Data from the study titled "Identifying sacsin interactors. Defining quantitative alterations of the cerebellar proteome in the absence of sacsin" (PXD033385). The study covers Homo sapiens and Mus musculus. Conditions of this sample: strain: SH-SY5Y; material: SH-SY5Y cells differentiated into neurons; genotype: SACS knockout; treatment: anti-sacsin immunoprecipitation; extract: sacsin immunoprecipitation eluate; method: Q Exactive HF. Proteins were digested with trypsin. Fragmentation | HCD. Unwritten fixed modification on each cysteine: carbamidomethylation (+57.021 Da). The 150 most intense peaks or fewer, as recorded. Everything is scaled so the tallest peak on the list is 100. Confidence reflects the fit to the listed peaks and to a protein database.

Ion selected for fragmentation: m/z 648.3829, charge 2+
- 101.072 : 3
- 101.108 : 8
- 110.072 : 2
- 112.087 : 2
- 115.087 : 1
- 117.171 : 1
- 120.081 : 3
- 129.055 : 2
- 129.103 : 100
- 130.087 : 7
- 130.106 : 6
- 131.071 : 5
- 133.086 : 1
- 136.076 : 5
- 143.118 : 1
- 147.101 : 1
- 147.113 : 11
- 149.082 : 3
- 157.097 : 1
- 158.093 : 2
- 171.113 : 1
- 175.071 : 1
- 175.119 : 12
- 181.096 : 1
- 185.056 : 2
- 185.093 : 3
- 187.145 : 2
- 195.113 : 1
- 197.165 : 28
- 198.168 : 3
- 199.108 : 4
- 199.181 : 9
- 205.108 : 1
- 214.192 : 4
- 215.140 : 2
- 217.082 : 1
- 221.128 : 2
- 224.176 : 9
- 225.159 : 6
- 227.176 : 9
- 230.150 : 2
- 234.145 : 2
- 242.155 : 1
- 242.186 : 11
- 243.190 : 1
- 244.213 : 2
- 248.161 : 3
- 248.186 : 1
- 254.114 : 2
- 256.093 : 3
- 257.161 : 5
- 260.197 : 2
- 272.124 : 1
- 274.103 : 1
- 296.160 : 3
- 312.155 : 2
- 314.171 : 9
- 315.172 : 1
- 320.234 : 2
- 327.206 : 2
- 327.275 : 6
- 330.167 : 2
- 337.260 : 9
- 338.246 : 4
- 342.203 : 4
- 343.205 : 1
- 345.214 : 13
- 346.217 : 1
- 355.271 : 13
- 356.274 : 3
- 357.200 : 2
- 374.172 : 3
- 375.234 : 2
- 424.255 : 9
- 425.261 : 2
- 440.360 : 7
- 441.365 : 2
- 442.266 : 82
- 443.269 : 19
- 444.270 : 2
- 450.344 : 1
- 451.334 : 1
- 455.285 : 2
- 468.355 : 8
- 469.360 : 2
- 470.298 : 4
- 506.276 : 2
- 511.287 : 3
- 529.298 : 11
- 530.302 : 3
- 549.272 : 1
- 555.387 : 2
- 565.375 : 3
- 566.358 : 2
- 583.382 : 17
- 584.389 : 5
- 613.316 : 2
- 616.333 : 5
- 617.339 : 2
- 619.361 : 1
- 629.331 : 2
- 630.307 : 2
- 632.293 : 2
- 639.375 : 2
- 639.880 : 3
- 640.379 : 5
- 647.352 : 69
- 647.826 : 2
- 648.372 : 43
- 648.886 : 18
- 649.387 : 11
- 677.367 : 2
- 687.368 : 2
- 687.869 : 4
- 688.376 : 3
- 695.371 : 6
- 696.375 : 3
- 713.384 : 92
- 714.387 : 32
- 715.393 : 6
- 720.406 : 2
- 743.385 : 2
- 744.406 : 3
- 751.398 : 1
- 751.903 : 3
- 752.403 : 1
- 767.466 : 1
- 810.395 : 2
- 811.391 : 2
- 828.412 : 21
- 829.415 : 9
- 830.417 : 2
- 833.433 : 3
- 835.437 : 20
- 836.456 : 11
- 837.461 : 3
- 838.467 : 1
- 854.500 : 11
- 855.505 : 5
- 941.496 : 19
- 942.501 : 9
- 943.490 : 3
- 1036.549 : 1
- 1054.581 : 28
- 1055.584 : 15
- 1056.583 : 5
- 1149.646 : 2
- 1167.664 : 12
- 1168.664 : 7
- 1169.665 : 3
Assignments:
* 101.108 = a1
* 129.103 = y1-H2O
* 130.087 = y1-NH3
* 130.106 = y1-H2O isotope
* 147.113 = y1
* 157.097 = int. PS-CO
* 171.113 = int. PT-CO
* 175.071 = int. SS
* 181.096 = int. PT-H2O
* 185.093 = int. PS
* 195.113 = int. PP
* 199.108 = int. PT
* 199.181 = int. LL-CO
* 214.192 = a2
* 224.176 = b2-H2O
* 225.159 = b2-NH3
* 227.176 = int. LL
* 230.150 = y2-H2O
* 242.186 = b2
* 243.190 = b2 isotope
* 248.161 = y2
* 254.114 = int. PSS-H2O
* 272.124 = int. PSS
* 296.160 = int. PPT
* 327.206 = y3-H2O
* 327.275 = a3
* 337.260 = b3-H2O
* 338.246 = b3-NH3
* 342.203 = int. LLD
* 343.205 = int. LLD isotope
* 345.214 = y3
* 346.217 = y3 isotope
* 355.271 = b3
* 356.274 = b3 isotope
* 357.200 = y7^2
* 375.234 = b7-H2O^2
* 424.255 = y4-H2O
* 425.261 = y4-H2O isotope
* 440.360 = a4
* 441.365 = a4 isotope
* 442.266 = y4
* 443.269 = y4 isotope
* 444.270 = y4 2nd isotope
* 450.344 = b4-H2O
* 451.334 = b4-NH3
* 455.285 = int. LLLD
* 468.355 = b4
* 469.360 = b4 isotope
* 511.287 = y5-H2O
* 529.298 = y5
* 530.302 = y5 isotope
* 555.387 = a5
* 565.375 = b5-H2O
* 566.358 = b5-NH3
* 583.382 = b5
* 584.389 = b5 isotope
* 616.333 = y6
* 617.339 = y6 isotope
* 639.375 = parent-H2O^2
* 695.371 = y7-H2O
* 696.375 = y7-H2O isotope
* 713.384 = y7
* 714.387 = y7 isotope
* 715.393 = y7 2nd isotope
* 767.466 = b7
* 810.395 = y8-H2O
* 811.391 = y8-H2O isotope
* 828.412 = y8
* 829.415 = y8 isotope
* 830.417 = y8 2nd isotope
* 854.500 = b8
* 855.505 = b8 isotope
* 941.496 = y9
* 942.501 = y9 isotope
* 1054.581 = y10
* 1055.584 = y10 isotope
* 1056.583 = y10 2nd isotope
* 1149.646 = b11
* 1167.664 = y11
* 1168.664 = y11 isotope
* 1169.665 = y11 2nd isotope
Candidate: KLLLDPSSPPTK - 0.99
Modifications: none
Formula: C59H102N14O18
From protein: Ragulator complex protein LAMTOR1 (LAMTOR1, Q6IAA8)
Position in protein: 20-31
Taxon: Homo sapiens
Stretches of unproven order: none